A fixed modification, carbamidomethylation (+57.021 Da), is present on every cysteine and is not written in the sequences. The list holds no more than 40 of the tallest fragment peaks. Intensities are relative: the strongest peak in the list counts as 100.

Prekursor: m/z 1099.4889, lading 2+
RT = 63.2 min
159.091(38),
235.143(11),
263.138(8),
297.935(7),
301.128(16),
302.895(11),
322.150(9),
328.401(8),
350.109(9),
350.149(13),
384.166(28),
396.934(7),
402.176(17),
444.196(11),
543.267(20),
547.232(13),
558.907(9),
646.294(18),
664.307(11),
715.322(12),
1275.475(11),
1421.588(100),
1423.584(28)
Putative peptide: VYWNTIPNCYTAGDVCHK
Match confidence: 90%
Matched intensity: 73%
Cleavages seen: 6 of 17
Protein's organism: Nitrospira moscoviensis
Explained peaks: 444.196 = y3, 543.267 = y4, 715.322 = y6, 1421.588 = y12, 263.138 = b2, 664.307 = b5, 646.294 = b5-H2O, 235.143 = a2, 301.128 = int(WN), 350.149 = int(YW), 384.166 = int(WNT-H2O), 402.176 = int(WNT), 159.091 = Imm-W

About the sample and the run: The sample was prepared from Nitrospira moscoviensis. Experimental condition: run type: fraction series; strain: M-1; genome: NZ_CP011801.1; material: cells; medium: NOB mineral salts medium with nitrite; setting: membrane bioreactor, steady state; extract: soluble protein fraction, high pH reversed-phase fractionated; fraction: high pH fraction 6. Digestion protease: trypsin. For these measurements the instrument was Q Exactive.